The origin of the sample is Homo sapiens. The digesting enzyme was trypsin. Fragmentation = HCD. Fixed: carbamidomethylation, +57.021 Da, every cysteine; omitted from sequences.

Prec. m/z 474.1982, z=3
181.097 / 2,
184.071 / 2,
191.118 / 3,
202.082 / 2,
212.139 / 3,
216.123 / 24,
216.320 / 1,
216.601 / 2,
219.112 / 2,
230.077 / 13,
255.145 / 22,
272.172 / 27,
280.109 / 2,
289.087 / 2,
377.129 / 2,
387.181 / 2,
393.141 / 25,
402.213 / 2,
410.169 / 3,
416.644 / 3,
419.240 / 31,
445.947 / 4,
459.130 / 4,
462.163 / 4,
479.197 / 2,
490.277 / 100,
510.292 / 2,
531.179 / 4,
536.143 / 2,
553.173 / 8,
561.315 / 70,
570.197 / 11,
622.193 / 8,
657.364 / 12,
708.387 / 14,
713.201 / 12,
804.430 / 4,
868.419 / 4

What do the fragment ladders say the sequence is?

The precursor has m/z 474.1982 and charge 3+, which gives a neutral mass of 1419.573 Da.

y ladder, read from the C-terminal end, beginning with water plus a proton (19.018):
y2 272.172: +253.154 = perhaps P + R (order unknown)
y3 419.240: +147.068 = F
y4 490.277: +71.037 = A
y5 561.315: +71.038 = A
y6 708.387: +147.072 = F
y7 868.419: +160.032 = C(+57.02)
Going from the last y ion to the whole peptide (MH+): 552.16 = a stretch that the mass alone does not identify

b ions, from the N-terminus, starting at a proton (1.007):
b2 230.077: +229.070 = perhaps D + N (order unknown)
b3 393.141: +163.064 = Y
b4 553.173: +160.032 = C(+57.02)
b5 713.201: +160.028 = C(+57.02)

That gives [229.070 Da]YCCFAAF[253.154 Da]; these steps do not settle the rest.

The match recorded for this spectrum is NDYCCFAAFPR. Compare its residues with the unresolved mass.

229.070: ND, 229.070 by calculation
253.154: PR, 253.154 by calculation
The peptide's calculated mass is 1419.570 Da.

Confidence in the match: high, 99%
Peak identities: 191.118 -> internal FA-CO; 202.082 -> a2; 219.112 -> internal FA; 230.077 -> b2; 255.145 -> y2-NH3; 272.172 -> y2; 393.141 -> b3; 402.213 -> y3-NH3; 419.240 -> y3; 490.277 -> y4; 536.143 -> b4-NH3; 553.173 -> b4; 561.315 -> y5; 708.387 -> y6; 713.201 -> b5; 868.419 -> y7